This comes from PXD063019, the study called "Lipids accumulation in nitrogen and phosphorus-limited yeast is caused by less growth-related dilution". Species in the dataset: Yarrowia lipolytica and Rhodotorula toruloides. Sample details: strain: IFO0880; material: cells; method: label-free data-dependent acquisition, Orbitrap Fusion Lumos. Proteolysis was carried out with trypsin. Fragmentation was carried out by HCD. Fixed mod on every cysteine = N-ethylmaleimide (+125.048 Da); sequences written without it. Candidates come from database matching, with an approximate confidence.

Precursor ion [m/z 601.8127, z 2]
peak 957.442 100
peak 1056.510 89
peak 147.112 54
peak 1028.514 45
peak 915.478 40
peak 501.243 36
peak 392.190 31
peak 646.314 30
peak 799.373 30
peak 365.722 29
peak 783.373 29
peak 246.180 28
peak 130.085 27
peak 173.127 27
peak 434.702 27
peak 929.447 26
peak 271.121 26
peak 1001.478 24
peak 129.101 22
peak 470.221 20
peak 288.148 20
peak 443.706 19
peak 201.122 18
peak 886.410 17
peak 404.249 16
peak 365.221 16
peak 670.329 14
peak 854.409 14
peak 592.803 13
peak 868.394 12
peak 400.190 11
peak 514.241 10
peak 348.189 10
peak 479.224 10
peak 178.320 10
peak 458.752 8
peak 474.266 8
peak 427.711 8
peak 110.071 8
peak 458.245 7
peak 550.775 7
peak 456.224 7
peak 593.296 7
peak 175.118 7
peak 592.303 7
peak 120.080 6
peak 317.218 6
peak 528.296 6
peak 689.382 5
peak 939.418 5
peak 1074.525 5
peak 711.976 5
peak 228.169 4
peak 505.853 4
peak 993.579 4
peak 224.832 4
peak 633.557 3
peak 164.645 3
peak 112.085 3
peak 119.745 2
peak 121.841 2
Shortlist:
* MRPEGVESAVK [near certain, 99%]
Modified residues: none
Elemental formula: C50H87N15O17S
Error: -1.4 ppm
Explained intensity: 65%
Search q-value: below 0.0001
Neutral mass: 1201.611 Da
Cleavage: one end was not made by the enzyme
Order taken from the database: M1-R2, P3-E4, G5-V6
Peaks accounted for: b9 957.442, b10 1056.510, y1 147.112, a10 1028.514, y9 915.478, b7 799.373, y2 246.180, y1-NH3 130.085, b8-H2O(2+) 434.702, a9 929.447, b2-NH3 271.121, y1-H2O 129.101, b9-H2O(2+) 470.221, b2 288.148, b8(2+) 443.706, b8 886.410, y4 404.249, b6 670.329, p-H2O(2+) 592.803, b8-H2O 868.394, b7(2+) 400.190, b4 514.241, b9(2+) 479.224, y9(2+) 458.245, p-NH3(2+) 593.296, y3 317.218, y7 689.382, y2-H2O 228.169, immonium R-NH3 112.085